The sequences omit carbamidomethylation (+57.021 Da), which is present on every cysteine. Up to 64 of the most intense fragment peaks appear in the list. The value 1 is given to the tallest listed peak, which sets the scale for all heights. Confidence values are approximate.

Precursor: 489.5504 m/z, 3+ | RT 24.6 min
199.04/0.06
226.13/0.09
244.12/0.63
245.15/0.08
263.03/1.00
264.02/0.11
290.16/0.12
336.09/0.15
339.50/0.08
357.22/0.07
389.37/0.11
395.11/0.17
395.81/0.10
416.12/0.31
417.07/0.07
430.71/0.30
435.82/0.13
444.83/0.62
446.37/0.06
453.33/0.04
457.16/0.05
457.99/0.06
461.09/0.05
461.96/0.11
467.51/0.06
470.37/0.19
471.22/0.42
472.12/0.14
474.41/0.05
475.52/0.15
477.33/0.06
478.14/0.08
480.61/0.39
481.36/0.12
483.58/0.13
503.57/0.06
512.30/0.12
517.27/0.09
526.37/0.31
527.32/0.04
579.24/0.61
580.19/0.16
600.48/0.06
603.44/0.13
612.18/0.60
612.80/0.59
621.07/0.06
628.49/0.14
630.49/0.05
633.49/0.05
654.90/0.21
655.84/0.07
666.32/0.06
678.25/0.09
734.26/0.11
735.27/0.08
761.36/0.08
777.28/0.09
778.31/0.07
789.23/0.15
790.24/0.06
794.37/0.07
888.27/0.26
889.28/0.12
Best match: SAAHCFDVYGDPK
Confidence in the match: confident, 99%
Mods: only the fixed ones; Formula: C64H91N17O21S; Calculated monoisotopic mass: 1465.6296 Da; Error: -0.2 ppm; Bonds covered: 6 of 12; Neutral mass: 1465.629 Da; Specificity: one end was not made by the enzyme
Fragment ions: 226.13 (y2-H2O); 244.12 (y2); 290.16 (y5++); 339.50 (y6++); 395.11 (b7++); 416.12 (y4); 417.07 (y4 M+1); 435.82 (b8-H2O++); 444.83 (b8++); 471.22 (y8++); 483.58 (prec-H2O+++); 517.27 (b9-H2O++); 526.37 (b9++); 579.24 (y5); 580.19 (y5 M+1); 612.18 (b11++); 654.90 (y11++); 678.25 (y6); 789.23 (b7); 790.24 (b7 M+1); 888.27 (b8); 889.28 (b8 M+1)

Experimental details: Recorded for this sample: run type: standard; material: synthetic tryptic peptide pool. Acquisition details: instrument Orbitrap Fusion ETD, fragmentation CID. Fragment m/z values are accurate only to about 0.5. Origin: chemical peptide synthesis.